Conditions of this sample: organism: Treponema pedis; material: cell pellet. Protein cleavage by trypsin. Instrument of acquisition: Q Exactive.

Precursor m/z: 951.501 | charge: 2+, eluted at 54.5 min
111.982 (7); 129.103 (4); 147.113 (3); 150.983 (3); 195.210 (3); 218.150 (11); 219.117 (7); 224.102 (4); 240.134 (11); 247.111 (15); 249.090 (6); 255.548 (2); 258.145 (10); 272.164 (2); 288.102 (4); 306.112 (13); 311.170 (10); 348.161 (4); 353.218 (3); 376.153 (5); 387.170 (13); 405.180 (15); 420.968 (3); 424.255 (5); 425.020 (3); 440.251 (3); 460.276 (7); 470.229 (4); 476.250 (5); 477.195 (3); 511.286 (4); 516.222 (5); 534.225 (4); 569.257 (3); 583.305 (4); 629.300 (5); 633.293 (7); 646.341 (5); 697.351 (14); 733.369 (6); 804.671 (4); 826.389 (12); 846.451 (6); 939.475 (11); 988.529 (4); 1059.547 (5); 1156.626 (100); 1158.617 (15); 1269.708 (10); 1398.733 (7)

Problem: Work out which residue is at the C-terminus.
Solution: That is lysine (K).

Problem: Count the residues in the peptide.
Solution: Peptide length = 19 residues.

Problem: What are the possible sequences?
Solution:
#1 VGTM(ox)VELPAAALSADEIAK, high, 99%

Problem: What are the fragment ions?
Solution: [(129.10, "a2"), (147.11, "y1"), (218.15, "y2"), (219.12, "internal-M(ox)V-CO"), (240.13, "b3-H2O"), (247.11, "internal-M(ox)V"), (249.09, "internal-TM(ox)"), (258.15, "b3"), (288.10, "internal-GTM(ox)-H2O"), (306.11, "internal-GTM(ox)"), (311.17, "internal-PAAA"), (348.16, "internal-TM(ox)V"), (353.22, "internal-LPAA"), (376.15, "internal-M(ox)VE"), (387.17, "b4-H2O"), (405.18, "b4"), (424.26, "internal-PAAAL"), (440.25, "b5-CH4SO"), (460.28, "y4"), (511.29, "internal-PAAALS"), (633.29, "b6"), (646.34, "y6"), (733.37, "y7"), (846.45, "y8"), (988.53, "y10"), (1156.63, "y12"), (1269.71, "y13"), (1398.73, "y14")]

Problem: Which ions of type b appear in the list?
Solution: b3, b4 and b6.

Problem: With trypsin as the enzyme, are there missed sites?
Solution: There are none.

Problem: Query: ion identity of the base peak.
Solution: The m/z 1156.626 peak is y12, meaning the last 12 residues (PAAALSADEIAK), charge 1+.